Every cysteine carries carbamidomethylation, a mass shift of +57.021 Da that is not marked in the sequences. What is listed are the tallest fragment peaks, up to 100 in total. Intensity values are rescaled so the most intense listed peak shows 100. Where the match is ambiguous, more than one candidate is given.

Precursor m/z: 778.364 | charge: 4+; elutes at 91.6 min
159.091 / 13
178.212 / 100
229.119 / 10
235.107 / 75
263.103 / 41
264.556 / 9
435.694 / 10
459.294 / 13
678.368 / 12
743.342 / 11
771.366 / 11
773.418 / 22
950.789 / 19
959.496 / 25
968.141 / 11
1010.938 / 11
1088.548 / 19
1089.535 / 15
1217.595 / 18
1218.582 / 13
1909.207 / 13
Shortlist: {"DFVEEDNQRFEK[+114.0429]ELEEWDAQLAQK": 0.90}
Molecular formula: C135H200N36O49
Intensity explained: 50%
Backbone bonds with an ion: 6 of 23
Source protein: Ubiquitin carboxyl-terminal hydrolase 25 (USP25, Q9UHP3)
Residues: 687-710
Protein's organism: Homo sapiens
Observed mass: 3109.427 Da
Stretches of unproven order: D1-F2, V3-L14, D18-Q20, L21-K24
Explained peaks:
159.09 imm W
229.12 int VE
235.11 a2
263.10 b2
459.29 y4
773.42 y7
959.50 y8
1088.55 y9
1217.60 y10

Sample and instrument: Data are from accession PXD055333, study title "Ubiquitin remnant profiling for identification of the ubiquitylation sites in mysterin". Species of origin: Homo sapiens. HEK293T lysates trypsin-digested; K-ε-GG ubiquitin remnant peptides enriched (PTMScan kit); EASY-nLC 1200 C18 120-min gradient; Orbitrap Fusion Lumos DDA, HCD 30%. Sample details: strain: HEK293T; material: cells; genotype: mysterin RZ finger mutant (H4509A) overexpression; extract: K-ε-GG ubiquitin remnant peptide enrichment. Protease for the digest: trypsin. Peptides were fragmented with HCD and the spectra were recorded on Orbitrap Fusion Lumos.